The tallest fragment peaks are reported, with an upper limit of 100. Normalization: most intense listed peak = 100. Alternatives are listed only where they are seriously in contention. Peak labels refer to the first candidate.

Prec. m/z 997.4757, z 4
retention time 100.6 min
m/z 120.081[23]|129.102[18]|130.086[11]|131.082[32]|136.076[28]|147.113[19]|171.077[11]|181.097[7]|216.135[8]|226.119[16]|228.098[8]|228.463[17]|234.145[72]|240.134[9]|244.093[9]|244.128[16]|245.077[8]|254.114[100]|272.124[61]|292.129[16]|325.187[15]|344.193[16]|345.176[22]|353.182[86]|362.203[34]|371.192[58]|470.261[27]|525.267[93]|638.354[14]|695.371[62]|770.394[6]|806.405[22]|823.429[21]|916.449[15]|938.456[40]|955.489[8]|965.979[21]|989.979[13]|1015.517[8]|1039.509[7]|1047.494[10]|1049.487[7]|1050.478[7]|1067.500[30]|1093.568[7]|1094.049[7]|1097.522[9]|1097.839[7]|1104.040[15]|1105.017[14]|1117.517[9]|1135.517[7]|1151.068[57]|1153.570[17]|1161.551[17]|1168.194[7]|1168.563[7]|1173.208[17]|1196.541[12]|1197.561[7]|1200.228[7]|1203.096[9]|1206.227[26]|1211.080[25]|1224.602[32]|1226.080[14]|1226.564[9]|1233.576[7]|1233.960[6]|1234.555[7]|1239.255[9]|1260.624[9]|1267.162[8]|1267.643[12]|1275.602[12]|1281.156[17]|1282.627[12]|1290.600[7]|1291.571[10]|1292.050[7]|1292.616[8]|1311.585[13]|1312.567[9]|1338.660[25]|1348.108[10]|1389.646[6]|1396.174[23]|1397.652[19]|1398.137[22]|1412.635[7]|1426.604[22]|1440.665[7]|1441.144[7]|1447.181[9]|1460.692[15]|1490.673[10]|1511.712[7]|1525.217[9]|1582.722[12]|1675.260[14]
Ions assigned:
| m/z | ion |
|---|---|
| 120.081 | Imm-F |
| 129.102 | y1-H2O |
| 130.086 | y1-NH3 |
| 136.076 | Imm-Y |
| 147.113 | y1 |
| 171.077 | b2 |
| 216.135 | y2-H2O |
| 234.145 | y2 |
| 244.093 | internal DQ |
| 244.128 | a3 |
| 245.077 | internal DE |
| 254.114 | b3-H2O |
| 272.124 | b3 |
| 292.129 | internal YQ |
| 344.193 | y3-H2O |
| 345.176 | y3-NH3 |
| 353.182 | b4-H2O |
| 362.203 | y3 |
| 371.192 | b4 |
| 470.261 | b5 |
| 525.267 | y4 |
| 638.354 | y5 |
| 695.371 | y6 |
| 806.405 | y7-NH3 |
| 823.429 | y7 |
| 938.456 | y8 |
| 955.489 | b17(2+) |
| 1049.487 | y9-H2O |
| 1050.478 | y9-NH3 |
| 1067.500 | y9 |
| 1135.517 | y28(3+) |
| 1151.068 | b20(2+) |
| 1173.208 | y29(3+) |
| 1196.541 | y10 |
| 1206.227 | y30(3+) |
| 1224.602 | b21(2+) |
| 1239.255 | y31(3+) |
| 1281.156 | b22(2+) |
| 1338.660 | b23(2+) |
| 1396.174 | b24(2+) |
| 1426.604 | y12 |
| 1460.692 | b25(2+) |
| 1525.217 | b26(2+) |
| 1582.722 | b27(2+) |
| 1675.260 | b29(2+) |
Ranking: {"(+42.01)-AGTVVLDDVELREAQRDYLDFLDDEEDQGIYQSK": "very high"}
Modifications: acetylation on the N-terminus
Chemical formula: C172H264N44O65
Monoisotopic mass: 3985.8705 Da
Error: +0.8 ppm
Intensity explained: 67%
Backbone bonds with an ion: 20 of 33
Protein match: DNA replication licensing factor MCM3 (MCM3, P25205)
Position in protein: 2-35
Species: Homo sapiens

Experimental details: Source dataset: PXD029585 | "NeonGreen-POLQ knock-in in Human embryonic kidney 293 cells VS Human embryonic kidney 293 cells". The sample material stems from Homo sapiens. Experimental condition: strain: HEK-293T; material: nuclear extract; extract: mNeonGreen-Trap immunoprecipitation. The peptides result from digestion with trypsin. Tandem mass spectra were obtained on Orbitrap Exploris 480 by means of HCD fragmentation.